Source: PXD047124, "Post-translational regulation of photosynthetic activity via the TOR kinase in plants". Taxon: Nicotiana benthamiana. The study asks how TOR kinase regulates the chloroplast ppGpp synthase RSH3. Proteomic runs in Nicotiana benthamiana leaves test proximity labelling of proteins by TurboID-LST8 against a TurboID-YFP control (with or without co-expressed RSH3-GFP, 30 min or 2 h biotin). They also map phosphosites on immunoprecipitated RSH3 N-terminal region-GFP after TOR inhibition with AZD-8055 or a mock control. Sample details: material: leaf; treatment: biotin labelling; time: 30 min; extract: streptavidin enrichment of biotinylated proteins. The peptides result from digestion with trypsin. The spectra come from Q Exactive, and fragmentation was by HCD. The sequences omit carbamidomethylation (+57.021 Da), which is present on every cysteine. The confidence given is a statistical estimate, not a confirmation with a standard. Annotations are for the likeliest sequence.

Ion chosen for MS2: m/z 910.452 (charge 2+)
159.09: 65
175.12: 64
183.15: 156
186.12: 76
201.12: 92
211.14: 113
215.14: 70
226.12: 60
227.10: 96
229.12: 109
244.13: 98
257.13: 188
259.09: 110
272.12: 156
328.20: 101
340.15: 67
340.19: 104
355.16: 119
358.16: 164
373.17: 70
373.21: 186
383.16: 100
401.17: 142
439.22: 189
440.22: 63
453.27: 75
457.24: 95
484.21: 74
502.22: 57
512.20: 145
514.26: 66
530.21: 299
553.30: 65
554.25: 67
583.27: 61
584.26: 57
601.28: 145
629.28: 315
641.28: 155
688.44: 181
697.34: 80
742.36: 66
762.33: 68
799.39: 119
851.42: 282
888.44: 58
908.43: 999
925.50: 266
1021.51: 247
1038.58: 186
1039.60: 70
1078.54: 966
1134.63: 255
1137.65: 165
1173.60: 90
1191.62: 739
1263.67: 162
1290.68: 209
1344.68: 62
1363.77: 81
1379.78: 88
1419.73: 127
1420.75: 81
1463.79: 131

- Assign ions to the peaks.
  PL-CO internal = 183.15 | LS internal = 201.12 | PL internal = 211.14 | VE internal = 229.12 | a3 = 244.13 | EE internal = 259.09 | b3 = 272.12 | VEE-H2O internal = 340.15 | VEE internal = 358.16 | b4-H2O = 383.16 | b4 = 401.17 | y3 = 439.22 | a5 = 502.22 | b5-H2O = 512.20 | b5 = 530.21 | y4 = 554.25 | a6 = 601.28 | b6 = 629.28 | y5 = 641.28 | b7 = 742.36 | b8 = 799.39 | y7 = 851.42 | y8 = 908.43 | y9 = 1021.51 | y10 = 1078.54 | y11-H2O = 1173.60 | y11 = 1191.62 | y12 = 1290.68 | y13 = 1419.73

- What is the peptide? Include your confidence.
  N(deam)GVEEVLGLGPLSDYEK
Confidence: 0.98